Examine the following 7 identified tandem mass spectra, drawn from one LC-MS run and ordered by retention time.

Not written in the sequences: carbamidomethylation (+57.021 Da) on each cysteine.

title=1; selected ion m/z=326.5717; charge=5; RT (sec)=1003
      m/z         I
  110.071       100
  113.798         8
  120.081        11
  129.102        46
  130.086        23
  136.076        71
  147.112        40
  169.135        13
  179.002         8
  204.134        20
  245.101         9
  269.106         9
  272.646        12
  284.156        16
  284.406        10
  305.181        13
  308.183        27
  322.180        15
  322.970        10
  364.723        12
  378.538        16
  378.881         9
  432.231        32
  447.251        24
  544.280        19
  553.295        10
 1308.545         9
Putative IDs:
- SRKGDVLHMHYTGK, 90%
Monoisotopic mass: 1627.8253 Da | Share of listed intensity explained: 68%
Ion assignments:
ion	m/z
immonium H	110.071
y(1)-H2O	129.102
y(1)-NH3	130.086
immonium Y	136.076
y(1)	147.112
y(2)	204.134
HM internal	269.106
b(5)++	272.646
y(3)	305.181
b(6)++	322.180
p-H2O^5	322.970
b(8)++	447.251
b(5)	544.280

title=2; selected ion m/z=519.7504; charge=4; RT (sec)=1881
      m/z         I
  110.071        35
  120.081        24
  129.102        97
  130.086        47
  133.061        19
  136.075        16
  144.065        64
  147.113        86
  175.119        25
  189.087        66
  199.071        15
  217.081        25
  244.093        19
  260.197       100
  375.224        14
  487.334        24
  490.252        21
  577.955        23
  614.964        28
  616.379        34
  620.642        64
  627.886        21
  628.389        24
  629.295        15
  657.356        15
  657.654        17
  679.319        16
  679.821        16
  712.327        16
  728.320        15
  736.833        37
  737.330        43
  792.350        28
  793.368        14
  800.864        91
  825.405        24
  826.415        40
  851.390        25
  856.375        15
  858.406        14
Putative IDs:
- DTQDRLQDRDTEIDDLK, 90%
Monoisotopic mass: 2074.9767 Da | Share of listed intensity explained: 51%
Ion assignments:
ion	m/z
y(1)-H2O	129.102
y(1)-NH3	130.086
y(1)	147.113
a(2)	189.087
b(2)-H2O	199.071
b(2)	217.081
QD internal	244.093
y(2)	260.197
y(3)	375.224
y(4)	490.252
y(14)+++	577.955
y(15)+++	620.642
b(6)-NH3	712.327
b(12)-H2O++	728.320
b(12)++	737.330
b(14)++	851.390

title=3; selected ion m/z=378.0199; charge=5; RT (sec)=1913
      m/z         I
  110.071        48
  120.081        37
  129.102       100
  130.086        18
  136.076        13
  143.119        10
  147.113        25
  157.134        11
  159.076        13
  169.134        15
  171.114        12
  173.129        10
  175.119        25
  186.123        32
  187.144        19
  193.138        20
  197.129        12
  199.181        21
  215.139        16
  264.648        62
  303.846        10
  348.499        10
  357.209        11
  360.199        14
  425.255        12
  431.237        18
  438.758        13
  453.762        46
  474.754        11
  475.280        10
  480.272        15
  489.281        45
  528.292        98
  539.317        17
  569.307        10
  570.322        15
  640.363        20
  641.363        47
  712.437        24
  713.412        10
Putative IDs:
- TLRDLIHGAPVGKPAANR, 99%
Monoisotopic mass: 1885.0646 Da | Share of listed intensity explained: 53%
Ion assignments:
ion	m/z
immonium H	110.071
y(1)	175.119
b(3)++	186.123
a(2)	187.144
b(2)-H2O	197.129
b(2)	215.139
y(5)++	264.648
y(9)+++	303.846
y(7)++	357.209
y(3)	360.199
b(7)++	425.255
y(4)	431.237
b(8)++	453.762
b(9)-H2O++	480.272
b(9)++	489.281
y(5)	528.292
b(6)	712.437
y(7)	713.412

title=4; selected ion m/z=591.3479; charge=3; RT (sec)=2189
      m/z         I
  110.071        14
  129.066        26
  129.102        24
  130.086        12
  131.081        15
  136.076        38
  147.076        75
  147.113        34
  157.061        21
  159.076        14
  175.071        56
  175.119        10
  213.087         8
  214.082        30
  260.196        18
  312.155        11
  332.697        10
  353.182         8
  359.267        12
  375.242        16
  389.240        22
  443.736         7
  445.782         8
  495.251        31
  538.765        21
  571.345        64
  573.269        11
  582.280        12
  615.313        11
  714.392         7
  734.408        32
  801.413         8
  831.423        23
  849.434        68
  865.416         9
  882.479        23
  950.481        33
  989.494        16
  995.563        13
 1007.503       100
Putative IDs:
- RKLEHLITELVHQR, 90%
Monoisotopic mass: 1771.0217 Da | Share of listed intensity explained: 10%
Ion assignments:
ion	m/z
immonium H	110.071
y(1)	175.119
b(5)++	332.697
b(6)++	389.240
b(7)++	445.782
y(7)	882.479
y(8)	995.563

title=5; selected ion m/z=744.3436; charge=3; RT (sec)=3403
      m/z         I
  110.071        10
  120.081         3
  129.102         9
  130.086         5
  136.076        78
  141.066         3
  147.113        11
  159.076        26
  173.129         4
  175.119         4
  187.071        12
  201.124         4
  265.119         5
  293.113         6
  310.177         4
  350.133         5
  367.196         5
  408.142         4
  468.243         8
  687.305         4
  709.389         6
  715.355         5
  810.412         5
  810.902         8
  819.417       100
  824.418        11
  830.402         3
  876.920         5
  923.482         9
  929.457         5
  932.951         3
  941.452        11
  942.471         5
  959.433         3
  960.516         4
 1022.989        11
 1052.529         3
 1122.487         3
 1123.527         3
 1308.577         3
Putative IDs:
- DAYEDPRFNAEVDQITGYK, 99%
Monoisotopic mass: 2230.0178 Da | Share of listed intensity explained: 87%
Ion assignments:
ion	m/z
immonium F	120.081
y(1)-H2O	129.102
y(1)-NH3	130.086
immonium Y	136.076
y(1)	147.113
a(2)	159.076
b(2)	187.071
YE-CO internal	265.119
YE internal	293.113
y(2)	310.177
b(3)	350.133
y(3)	367.196
YED internal	408.142
y(4)	468.243
y(6)	709.389
PRFNAE internal	715.355
y(14)-H2O++	810.412
y(14)-NH3++	810.902
y(14)++	819.417
y(7)	824.418
y(15)++	876.920
y(8)	923.482
y(16)-NH3++	932.951
y(16)++	941.452
y(17)++	1022.989
y(9)	1052.529

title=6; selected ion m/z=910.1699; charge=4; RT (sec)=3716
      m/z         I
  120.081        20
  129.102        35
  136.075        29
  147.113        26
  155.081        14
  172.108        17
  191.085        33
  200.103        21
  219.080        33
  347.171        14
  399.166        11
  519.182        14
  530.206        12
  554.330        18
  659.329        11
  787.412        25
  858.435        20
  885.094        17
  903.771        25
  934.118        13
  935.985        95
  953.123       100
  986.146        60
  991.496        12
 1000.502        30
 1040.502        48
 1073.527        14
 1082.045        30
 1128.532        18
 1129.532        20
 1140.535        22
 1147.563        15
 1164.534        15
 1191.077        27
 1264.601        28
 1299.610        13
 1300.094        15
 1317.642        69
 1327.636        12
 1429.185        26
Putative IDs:
- M[Oxidation]AGNEYVGFSNATFQSERESGDRNFAIGYYLK, 90%
Monoisotopic mass: 3636.6580 Da | Share of listed intensity explained: 47%
Ion assignments:
ion	m/z
immonium F	120.081
y(1)-H2O	129.102
immonium Y	136.075
y(1)	147.113
b(2)-CH4SO	155.081
a(2)	191.085
b(2)	219.080
b(5)	519.182
y(23)+++	885.094
y(24)+++	934.118
y(25)+++	953.123
y(26)+++	986.146
y(27)+++	1040.502
b(31)+++	1164.534
y(20)++	1191.077
y(25)++	1429.185

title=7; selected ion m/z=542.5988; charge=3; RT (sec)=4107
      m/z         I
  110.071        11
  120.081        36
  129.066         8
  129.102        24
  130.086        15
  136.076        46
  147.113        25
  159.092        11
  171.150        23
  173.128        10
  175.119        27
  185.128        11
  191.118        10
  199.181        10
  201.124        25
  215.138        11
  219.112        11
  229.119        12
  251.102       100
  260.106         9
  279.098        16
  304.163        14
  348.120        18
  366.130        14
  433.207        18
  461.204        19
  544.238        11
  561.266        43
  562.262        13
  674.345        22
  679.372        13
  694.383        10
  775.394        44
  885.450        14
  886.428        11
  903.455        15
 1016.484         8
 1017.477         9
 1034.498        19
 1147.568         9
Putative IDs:
- DYSLIMQTLQEER, 99%
Monoisotopic mass: 1624.7767 Da | Share of listed intensity explained: 69%
Ion assignments:
ion	m/z
immonium Y	136.076
SL-CO internal	173.128
y(1)	175.119
SL internal	201.124
TL internal	215.138
a(2)	251.102
MQ internal	260.106
b(2)	279.098
y(2)	304.163
b(3)-H2O	348.120
b(3)	366.130
y(3)	433.207
b(4)-H2O	461.204
y(4)-NH3	544.238
y(4)	561.266
y(5)	674.345
y(6)	775.394
y(7)-H2O	885.450
y(7)-NH3	886.428
y(7)	903.455
y(8)-H2O	1016.484
y(8)-NH3	1017.477
y(8)	1034.498
y(9)	1147.568

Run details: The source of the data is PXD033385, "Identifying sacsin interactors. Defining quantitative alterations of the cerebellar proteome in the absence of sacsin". Organisms in this study: Homo sapiens and Mus musculus. The sample: strain: C57BL/6; material: cerebellum; genotype: wild type; extract: whole tissue lysate (8 M urea); method: Orbitrap Exploris 480. Digestion: trypsin. Fragmentation was done with HCD.